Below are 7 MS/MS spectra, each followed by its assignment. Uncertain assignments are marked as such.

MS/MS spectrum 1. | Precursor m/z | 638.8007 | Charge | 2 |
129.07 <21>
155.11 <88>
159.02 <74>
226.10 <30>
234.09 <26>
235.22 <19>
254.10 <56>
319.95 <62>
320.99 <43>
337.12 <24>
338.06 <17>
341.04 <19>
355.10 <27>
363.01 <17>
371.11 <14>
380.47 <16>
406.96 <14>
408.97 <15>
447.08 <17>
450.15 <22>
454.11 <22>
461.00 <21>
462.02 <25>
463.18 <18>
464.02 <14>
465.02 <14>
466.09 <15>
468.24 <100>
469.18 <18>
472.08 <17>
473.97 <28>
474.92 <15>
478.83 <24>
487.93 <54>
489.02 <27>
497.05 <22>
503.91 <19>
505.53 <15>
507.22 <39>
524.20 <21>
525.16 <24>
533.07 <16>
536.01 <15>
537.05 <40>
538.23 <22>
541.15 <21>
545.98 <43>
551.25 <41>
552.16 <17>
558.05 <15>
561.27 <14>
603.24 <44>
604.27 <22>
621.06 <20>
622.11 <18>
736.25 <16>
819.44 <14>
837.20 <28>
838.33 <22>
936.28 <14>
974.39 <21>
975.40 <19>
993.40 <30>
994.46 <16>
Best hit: SVPGVTST(+79.97)PHSK
Probability correct: 90%
Other candidates: SVPGVTS(+79.97)TPHSK (10%)
The site of the modification is ambiguous.
Peak identities, assuming the first:
ion	m/z
y4	468.24
a2	159.02
y6-H3PO4 2+	319.95
y10 2+	545.98
y5-H3PO4	551.25
y9	993.40
y7	837.20
y2	234.09
b6	541.15
y1-H2O	129.07
b4	341.04
y4 M+1	469.18
y5-H3PO4 M+1	552.16
y6	736.25
y9 M+1	994.46
y8	936.28
y3	371.11

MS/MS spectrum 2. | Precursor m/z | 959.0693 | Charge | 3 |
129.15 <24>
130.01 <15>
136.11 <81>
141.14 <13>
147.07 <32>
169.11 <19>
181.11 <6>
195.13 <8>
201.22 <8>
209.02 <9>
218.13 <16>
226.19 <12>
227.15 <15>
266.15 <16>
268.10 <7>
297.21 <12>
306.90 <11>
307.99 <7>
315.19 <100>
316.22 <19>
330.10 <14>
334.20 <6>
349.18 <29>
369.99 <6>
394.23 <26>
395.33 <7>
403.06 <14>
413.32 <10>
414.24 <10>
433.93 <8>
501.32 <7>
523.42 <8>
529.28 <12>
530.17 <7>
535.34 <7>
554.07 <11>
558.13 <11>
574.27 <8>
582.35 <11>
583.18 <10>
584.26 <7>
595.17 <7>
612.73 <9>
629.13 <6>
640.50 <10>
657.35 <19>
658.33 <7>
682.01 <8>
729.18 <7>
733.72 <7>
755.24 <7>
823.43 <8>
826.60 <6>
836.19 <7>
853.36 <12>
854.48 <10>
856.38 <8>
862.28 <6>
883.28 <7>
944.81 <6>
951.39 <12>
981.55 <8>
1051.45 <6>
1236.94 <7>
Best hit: KPPAPPS(+79.97)PVQSQS(+79.97)PS(+79.97)TNWS(+79.97)PAVPAK
Probability correct: 25%
Other candidates: KPPAPPS(+79.97)PVQSQS(+79.97)PST(+79.97)NWS(+79.97)PAVPAK (25%); KPPAPPS(+79.97)PVQS(+79.97)QS(+79.97)PSTNWS(+79.97)PAVPAK (25%); KPPAPPS(+79.97)PVQS(+79.97)QSPS(+79.97)TNWS(+79.97)PAVPAK (5%); something else (20%)
The site of the modification is ambiguous.
Peak identities, assuming the first:
ion	m/z
y3	315.19
y1	147.07
b4	394.23
y1-H2O	129.15
b7-H3PO4	657.35
y2	218.13
y3-H2O	297.21
b2	226.19
b9 or y9-H3PO4	951.39
y6	582.35
y4	414.24
b2-NH3	209.02
b10-H3PO4	981.55
b4 M+1	395.33
b7	755.24
b7-H3PO4 M+1	658.33

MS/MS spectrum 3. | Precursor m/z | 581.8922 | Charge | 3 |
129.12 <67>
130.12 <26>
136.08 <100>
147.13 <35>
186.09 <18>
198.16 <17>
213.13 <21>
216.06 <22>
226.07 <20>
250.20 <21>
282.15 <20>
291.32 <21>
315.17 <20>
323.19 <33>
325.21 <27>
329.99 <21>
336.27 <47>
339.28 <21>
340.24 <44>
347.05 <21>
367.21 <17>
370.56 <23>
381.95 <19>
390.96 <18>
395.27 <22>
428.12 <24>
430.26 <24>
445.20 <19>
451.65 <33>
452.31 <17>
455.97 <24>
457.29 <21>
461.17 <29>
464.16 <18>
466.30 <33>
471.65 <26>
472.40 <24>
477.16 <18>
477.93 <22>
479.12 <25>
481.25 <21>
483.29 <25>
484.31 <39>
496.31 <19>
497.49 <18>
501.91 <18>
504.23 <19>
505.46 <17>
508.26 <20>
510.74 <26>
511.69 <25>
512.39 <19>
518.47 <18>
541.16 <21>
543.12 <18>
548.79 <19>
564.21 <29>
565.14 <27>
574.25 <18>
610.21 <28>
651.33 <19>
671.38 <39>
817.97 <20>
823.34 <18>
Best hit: KSS(+79.97)TGS(+79.97)PTS(+79.97)PINAEK
Probability correct: 40%
Other candidates: KS(+79.97)STGS(+79.97)PTS(+79.97)PINAEK (20%); KSST(+79.97)GS(+79.97)PTS(+79.97)PINAEK (15%); something else (25%)
The site of the modification is ambiguous.
Peak identities, assuming the first:
ion	m/z
y1-H2O	129.12
y6 2+	336.27
b4	484.31
y6	671.38
y1	147.13
y4	461.17
b6-H3PO4	610.21
b2	216.06
b5	541.16
y3	347.05
y5	574.25
b2-H2O	198.16

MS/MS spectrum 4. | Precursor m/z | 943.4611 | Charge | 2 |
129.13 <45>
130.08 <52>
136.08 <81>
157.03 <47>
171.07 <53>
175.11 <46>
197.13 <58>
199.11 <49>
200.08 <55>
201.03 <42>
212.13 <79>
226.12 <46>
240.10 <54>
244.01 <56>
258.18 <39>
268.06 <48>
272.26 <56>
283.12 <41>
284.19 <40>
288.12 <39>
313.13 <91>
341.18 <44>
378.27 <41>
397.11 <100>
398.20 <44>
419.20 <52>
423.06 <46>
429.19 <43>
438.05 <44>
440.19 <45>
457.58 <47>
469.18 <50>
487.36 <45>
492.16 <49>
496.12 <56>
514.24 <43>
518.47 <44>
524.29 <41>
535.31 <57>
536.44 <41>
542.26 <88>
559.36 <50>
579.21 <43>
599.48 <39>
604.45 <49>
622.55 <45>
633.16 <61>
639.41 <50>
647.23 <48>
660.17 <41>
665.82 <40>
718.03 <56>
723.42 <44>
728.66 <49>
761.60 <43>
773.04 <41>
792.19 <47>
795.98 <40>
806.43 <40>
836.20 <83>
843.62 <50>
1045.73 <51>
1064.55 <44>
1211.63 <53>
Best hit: QALTYFLDITSPPS(+79.97)PR
Probability correct: 98%
Other candidates: none close
Peak identities:
ion	m/z
b3	313.13
Y immonium	136.08
y5	633.16
y5-H3PO4	535.31
y2	272.26
b2	200.08
y11-H3PO4	1211.63
y1-H2O	157.03
y1	175.11
y3-H3PO4	341.18
y10-H3PO4	1064.55
y7-H3PO4	723.42

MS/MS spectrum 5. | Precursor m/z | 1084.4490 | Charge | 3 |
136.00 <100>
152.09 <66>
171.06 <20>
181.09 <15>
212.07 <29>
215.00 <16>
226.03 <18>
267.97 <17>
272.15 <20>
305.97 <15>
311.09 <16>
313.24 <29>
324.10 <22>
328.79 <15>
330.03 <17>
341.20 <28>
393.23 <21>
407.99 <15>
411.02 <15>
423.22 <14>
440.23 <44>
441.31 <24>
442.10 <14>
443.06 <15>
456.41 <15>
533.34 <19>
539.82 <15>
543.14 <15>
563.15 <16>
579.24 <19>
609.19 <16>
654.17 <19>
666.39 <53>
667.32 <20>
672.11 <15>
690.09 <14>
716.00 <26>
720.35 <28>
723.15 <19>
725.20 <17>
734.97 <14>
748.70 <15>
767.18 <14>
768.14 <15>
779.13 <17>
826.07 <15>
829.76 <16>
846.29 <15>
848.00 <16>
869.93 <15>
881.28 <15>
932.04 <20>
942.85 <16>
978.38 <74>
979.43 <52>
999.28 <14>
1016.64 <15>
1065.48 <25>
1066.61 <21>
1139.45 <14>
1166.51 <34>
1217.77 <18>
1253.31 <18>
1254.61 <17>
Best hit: no confident match

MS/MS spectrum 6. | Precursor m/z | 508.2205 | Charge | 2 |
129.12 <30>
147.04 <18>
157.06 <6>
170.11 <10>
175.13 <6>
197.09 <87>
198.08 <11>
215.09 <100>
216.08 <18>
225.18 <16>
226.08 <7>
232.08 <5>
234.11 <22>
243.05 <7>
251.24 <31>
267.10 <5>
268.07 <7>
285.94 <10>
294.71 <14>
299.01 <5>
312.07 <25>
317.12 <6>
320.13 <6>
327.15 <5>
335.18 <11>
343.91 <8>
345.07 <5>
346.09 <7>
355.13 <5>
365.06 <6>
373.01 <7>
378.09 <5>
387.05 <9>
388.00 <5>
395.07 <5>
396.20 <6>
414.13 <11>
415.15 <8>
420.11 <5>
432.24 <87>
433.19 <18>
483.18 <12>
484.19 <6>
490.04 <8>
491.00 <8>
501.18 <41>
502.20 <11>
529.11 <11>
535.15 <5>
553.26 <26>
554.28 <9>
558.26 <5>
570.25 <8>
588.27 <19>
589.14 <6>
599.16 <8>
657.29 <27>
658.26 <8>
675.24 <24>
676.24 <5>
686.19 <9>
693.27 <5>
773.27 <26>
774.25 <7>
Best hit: EISSS(+79.97)PTSK
Probability correct: 98%
Other candidates: none close
Peak identities:
ion	m/z
a2	215.09
y4	432.24
y5-H3PO4	501.18
y5-H3PO4 2+	251.24
y1-H2O	129.12
y7	773.27
b3-H2O	312.07
y7-H3PO4	675.24
y2	234.11
y6-H3PO4	588.27
y4 M+1	433.19
y1	147.04
b2-H2O	225.18
y6-H3PO4 2+	294.71
y3	335.18
y5-H3PO4 M+1	502.20
y6	686.19
y7 2+	387.05
y6 2+	343.91
y5	599.16
b2	243.05
y7 M+1	774.25
y6-H3PO4 M+1	589.14
y3-H2O	317.12
y7-H3PO4 M+1	676.24

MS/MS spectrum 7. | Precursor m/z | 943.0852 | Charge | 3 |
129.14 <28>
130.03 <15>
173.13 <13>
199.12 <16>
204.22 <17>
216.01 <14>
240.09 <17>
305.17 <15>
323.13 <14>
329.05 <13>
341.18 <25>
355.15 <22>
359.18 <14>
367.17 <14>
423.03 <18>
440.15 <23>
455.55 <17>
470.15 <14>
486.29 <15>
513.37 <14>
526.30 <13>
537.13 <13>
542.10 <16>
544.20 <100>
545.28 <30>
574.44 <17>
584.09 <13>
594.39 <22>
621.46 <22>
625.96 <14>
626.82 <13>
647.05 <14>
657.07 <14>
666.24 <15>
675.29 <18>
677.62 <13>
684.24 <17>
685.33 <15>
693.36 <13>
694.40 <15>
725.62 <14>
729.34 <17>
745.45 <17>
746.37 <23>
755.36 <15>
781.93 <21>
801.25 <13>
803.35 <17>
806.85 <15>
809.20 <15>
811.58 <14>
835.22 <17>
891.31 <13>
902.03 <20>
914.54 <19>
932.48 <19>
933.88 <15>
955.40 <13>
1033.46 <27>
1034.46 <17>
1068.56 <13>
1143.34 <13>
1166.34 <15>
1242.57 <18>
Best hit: SEGTT(+79.97)PEKNAASQQDAVTEGAMPAATGK
Probability correct: 55%
Other candidates: S(+79.97)EGTTPEKNAASQQDAVTEGAMPAATGK (30%); SEGT(+79.97)TPEKNAASQQDAVTEGAMPAATGK (10%)
The site of the modification is ambiguous.
Peak identities, assuming the first:
ion	m/z
y6	544.20
y6 M+1	545.28
y11	1033.46
y8	746.37
y10	932.48
y7	675.29
y9	803.35
y2	204.22
b7-H3PO4	684.24
y8-NH3	729.34
y11 M+1	1034.46
b14 2+	755.36
b11	1166.34
y3	305.17
y4-NH3	359.18
y6-H2O	526.30

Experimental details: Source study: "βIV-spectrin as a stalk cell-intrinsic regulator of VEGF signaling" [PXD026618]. Organism: Mus musculus. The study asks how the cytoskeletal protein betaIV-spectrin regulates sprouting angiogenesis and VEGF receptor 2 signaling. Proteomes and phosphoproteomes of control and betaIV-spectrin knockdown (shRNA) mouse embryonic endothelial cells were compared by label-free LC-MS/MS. MS/MS acquired on Orbitrap Fusion Lumos. Fragments were measured at unit resolution, so match them within 0.5 m/z.